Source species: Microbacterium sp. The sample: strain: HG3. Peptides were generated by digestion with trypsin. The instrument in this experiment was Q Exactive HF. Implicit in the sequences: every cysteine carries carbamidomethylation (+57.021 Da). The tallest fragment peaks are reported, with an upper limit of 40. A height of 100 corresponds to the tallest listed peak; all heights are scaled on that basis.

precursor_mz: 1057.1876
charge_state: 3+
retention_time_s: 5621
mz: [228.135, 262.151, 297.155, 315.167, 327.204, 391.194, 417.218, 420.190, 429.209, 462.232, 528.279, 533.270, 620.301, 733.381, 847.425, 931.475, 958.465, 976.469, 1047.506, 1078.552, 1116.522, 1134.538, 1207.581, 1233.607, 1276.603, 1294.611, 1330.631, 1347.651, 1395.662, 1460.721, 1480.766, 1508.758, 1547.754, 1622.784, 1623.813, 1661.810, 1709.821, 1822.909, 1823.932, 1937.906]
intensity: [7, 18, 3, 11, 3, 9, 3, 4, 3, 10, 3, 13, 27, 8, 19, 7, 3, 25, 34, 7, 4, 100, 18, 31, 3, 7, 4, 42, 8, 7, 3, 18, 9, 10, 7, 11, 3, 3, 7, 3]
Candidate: AGYGALQNRFESTINSLNVSAENLSAAESR
Chance of being right: 99%
Theoretical neutral mass: 3168.5436 Da | Mass error: -0.8 ppm | Backbone bonds with an ion: 21 of 29 | Measured neutral mass: 3168.541 Da
Identified fragments: 228.14 internal IN | 262.15 y2 | 297.16 internal INS-H2O | 315.17 internal INS | 327.20 internal LNV | 391.19 y3 | 420.19 b5 | 429.21 internal NSLN | 462.23 y4 | 533.27 b6 | 620.30 y6 | 733.38 y7 | 847.43 y8 | 931.48 b9 | 958.47 y9-H2O | 976.47 y9 | 1047.51 y10 | 1078.55 b10 | 1116.52 y11-H2O | 1134.54 y11 | 1207.58 b11 | 1233.61 y12 | 1276.60 b12-H2O | 1294.61 b12 | 1330.63 y13-NH3 | 1347.65 y13 | 1395.66 b13 | 1460.72 y14 | 1508.76 b14 | 1547.75 y15 | 1622.78 b15 | 1661.81 y16 | 1709.82 b16 | 1822.91 b17